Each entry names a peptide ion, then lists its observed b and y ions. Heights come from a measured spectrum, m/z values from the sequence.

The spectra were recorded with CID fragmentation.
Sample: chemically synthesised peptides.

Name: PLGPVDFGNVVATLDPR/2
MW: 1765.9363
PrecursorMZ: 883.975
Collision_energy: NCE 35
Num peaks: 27
272.172 46 y2
387.199 2 y3
464.287 6 b5
500.283 2 y4
579.314 13 b6
601.330 7 y5
672.367 16 y6
726.382 4 b7
750.396 5 y14²⁺
771.436 17 y7
778.907 7 y15²⁺
783.404 2 b8
835.449 2 y16²⁺
870.504 4 y8
897.446 1 b9
984.547 4 y9
996.515 7 b10
1041.569 22 y10
1095.583 9 b11
1166.620 6 b12
1188.637 28 y11
1267.668 3 b13
1303.664 12 y12
1380.752 4 b14
1495.779 100 b15
1499.785 4 y14
1556.807 4 y15

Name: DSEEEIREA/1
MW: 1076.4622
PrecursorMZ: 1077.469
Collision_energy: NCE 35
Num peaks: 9
488.283 14 y4
590.194 2 b5
617.325 7 y5
703.278 1 b6
746.368 15 y6
859.379 10 b7
875.411 2 y7
962.443 100 y8
988.422 8 b8

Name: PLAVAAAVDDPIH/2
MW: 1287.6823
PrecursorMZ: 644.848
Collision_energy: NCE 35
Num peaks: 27
211.144 13 b2
269.161 2 y2
282.181 30 b3
348.172 4 y6²⁺
366.214 28 y3
381.250 30 b4
383.690 3 y7²⁺
419.209 2 y8²⁺
452.287 30 b5
454.727 2 y9²⁺
481.241 24 y4
504.261 2 y10²⁺
523.324 50 b6
539.780 2 y11²⁺
594.361 49 b7
596.267 50 y5
693.429 37 b8
695.336 65 y6
766.373 69 y7
808.456 26 b9
837.410 73 y8
908.447 100 y9
923.483 35 b10
1007.516 25 y10
1078.553 41 y11
1133.620 9 b12
1191.637 2 y12

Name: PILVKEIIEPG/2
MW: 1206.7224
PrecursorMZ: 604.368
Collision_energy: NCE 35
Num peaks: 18
173.092 14 y2
211.144 7 b2
302.135 8 y3
324.228 7 b3
415.219 3 y4
423.297 5 b4
518.326 8 b9²⁺
528.303 1 y5
551.392 3 b5
566.852 14 b10²⁺
657.345 2 y6
680.434 2 b6
785.440 8 y7
793.518 12 b7
884.509 10 y8
906.602 34 b8
997.593 20 y9
1035.645 100 b9

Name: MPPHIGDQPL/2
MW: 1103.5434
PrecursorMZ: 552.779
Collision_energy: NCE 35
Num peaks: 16
229.101 53 b2
326.153 2 b3
357.213 5 y3
390.206 2 y7²⁺
438.732 11 y8²⁺
463.212 8 b4
472.240 5 y4
487.232 59 b9²⁺
529.262 14 y5
576.296 11 b5
633.318 2 b6
642.346 7 y6
748.345 19 b7
779.405 1 y7
876.457 100 y8
973.510 19 y9

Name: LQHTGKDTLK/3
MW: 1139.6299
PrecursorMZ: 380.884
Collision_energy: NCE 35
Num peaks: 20
147.113 8 y1
238.639 2 y4²⁺
242.150 18 b2
260.197 2 y2
302.687 4 y5²⁺
331.198 8 y6²⁺
333.190 7 b6²⁺
361.245 17 y3
390.704 8 b7²⁺
441.227 50 b8²⁺
450.251 100 y8²⁺
476.271 14 y4
480.257 7 b4
497.769 25 b9²⁺
514.280 37 y9²⁺
604.366 1 y5
661.388 3 y6
665.373 1 b6
762.436 3 y7
780.400 1 b7

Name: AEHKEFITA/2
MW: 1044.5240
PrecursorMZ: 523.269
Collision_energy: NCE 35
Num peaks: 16
191.103 23 y2
201.087 3 b2
233.624 3 b4²⁺
304.187 2 y3
338.146 9 b3
423.229 100 y7²⁺
428.222 23 b7²⁺
451.255 2 y4
466.241 3 b4
478.745 96 b8²⁺
487.751 15 y8²⁺
595.283 4 b5
708.393 15 y6
742.352 10 b6
845.452 10 y7
855.436 58 b7

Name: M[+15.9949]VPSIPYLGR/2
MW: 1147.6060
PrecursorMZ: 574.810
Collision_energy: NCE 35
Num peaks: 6
247.111 21 b2
451.758 26 y8²⁺
544.280 9 b5
605.341 21 y5
805.457 1 y7
902.509 100 y8

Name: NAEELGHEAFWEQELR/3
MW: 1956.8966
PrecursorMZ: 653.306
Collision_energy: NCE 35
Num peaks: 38
186.087 1 b2
273.156 2 y4²⁺
288.203 13 y2
315.130 5 b3
337.677 3 y5²⁺
417.246 16 y3
430.717 29 y6²⁺
440.693 3 b8²⁺
444.173 5 b4
476.212 19 b9²⁺
504.251 12 y7²⁺
539.769 2 y8²⁺
545.304 49 y4
549.746 16 b10²⁺
557.257 5 b5
604.291 2 y9²⁺
614.278 1 b6
642.786 47 b11²⁺
672.820 2 y10²⁺
674.347 54 y5
701.331 23 y11²⁺
707.307 43 b12²⁺
751.337 1 b7
757.873 19 y12²⁺
771.336 13 b13²⁺
822.394 37 y13²⁺
835.858 25 b14²⁺
860.426 41 y6
880.380 3 b8
886.916 100 y14²⁺
892.400 23 b15²⁺
922.434 6 y15²⁺
951.417 25 b9
1007.495 12 y7
1078.532 1 y8
1098.485 36 b10
1284.564 5 b11
1413.607 1 b12

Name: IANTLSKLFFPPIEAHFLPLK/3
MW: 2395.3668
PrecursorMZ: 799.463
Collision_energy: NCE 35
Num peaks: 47
299.171 1 b3
309.205 1 y5²⁺
357.250 15 y3
377.734 2 y6²⁺
400.219 4 b4
413.253 1 y7²⁺
421.261 1 b8²⁺
470.334 5 y4
477.774 3 y8²⁺
494.795 11 b9²⁺
513.303 5 b5
534.316 3 y9²⁺
568.329 7 b10²⁺
582.842 11 y10²⁺
600.335 5 b6
616.856 2 b11²⁺
617.402 13 y5
631.369 100 y11²⁺
665.382 2 b12²⁺
704.903 30 y12²⁺
721.924 8 b13²⁺
728.430 10 b7
754.461 13 y6
778.437 23 y13²⁺
786.445 4 b14²⁺
821.964 7 b15²⁺
825.498 12 y7
834.979 10 y14²⁺
841.514 11 b8
890.493 12 b16²⁺
899.027 19 y15²⁺
942.543 33 y16²⁺
954.541 16 y8
964.027 14 b17²⁺
988.583 27 b9
999.085 7 y17²⁺
1020.569 31 b18²⁺
1049.609 13 y18²⁺
1067.625 5 y9
1069.096 12 b19²⁺
1106.630 15 y19²⁺
1125.638 18 b20²⁺
1135.651 57 b10
1142.149 2 y20²⁺
1164.678 27 y10
1261.730 19 y11
1408.799 2 y12

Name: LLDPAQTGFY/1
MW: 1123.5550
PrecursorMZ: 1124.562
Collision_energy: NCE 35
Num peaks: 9
510.292 2 b5
615.277 7 y5
638.351 21 b6
686.314 1 y6
739.398 26 b7
783.367 67 y7
796.420 15 b8
898.394 22 y8
943.488 100 b9

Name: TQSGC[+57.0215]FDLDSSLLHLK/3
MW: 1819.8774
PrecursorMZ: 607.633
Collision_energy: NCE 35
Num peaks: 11
230.114 7 b2
397.256 2 y3
399.248 2 y7²⁺
510.340 2 y4
513.303 2 y9²⁺
644.351 1 y11²⁺
710.456 1 y6
752.877 13 y13²⁺
796.293 100 b7
797.488 21 y7
912.515 2 y8

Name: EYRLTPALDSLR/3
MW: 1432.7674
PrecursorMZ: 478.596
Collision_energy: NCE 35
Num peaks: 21
175.119 1 y1
245.635 1 y4²⁺
288.203 3 y2
293.113 3 b2
302.177 19 y5²⁺
332.177 7 b5²⁺
375.235 17 y3
380.703 4 b6²⁺
386.222 100 y7²⁺
416.222 24 b7²⁺
436.745 2 y8²⁺
472.764 3 b8²⁺
490.262 76 y4
530.277 7 b9²⁺
571.338 2 y10²⁺
573.793 2 b10²⁺
603.346 36 y5
663.346 24 b5
674.383 8 y6
771.436 18 y7
831.436 9 b7

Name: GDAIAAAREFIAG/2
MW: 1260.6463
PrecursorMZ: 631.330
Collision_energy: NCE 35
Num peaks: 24
244.093 2 b3
260.160 2 y3
357.177 3 b4
407.229 2 y4
428.214 4 b5
499.251 7 b6
501.754 23 b10²⁺
509.788 4 y10²⁺
536.271 17 y5
545.306 7 y11²⁺
558.296 85 b11²⁺
570.288 6 b7
593.814 100 b12²⁺
602.820 27 y12²⁺
692.373 2 y6
726.389 3 b8
763.410 5 y7
834.447 5 y8
855.432 4 b9
905.484 7 y9
1002.500 21 b10
1018.568 2 y10
1089.605 3 y11
1115.584 8 b11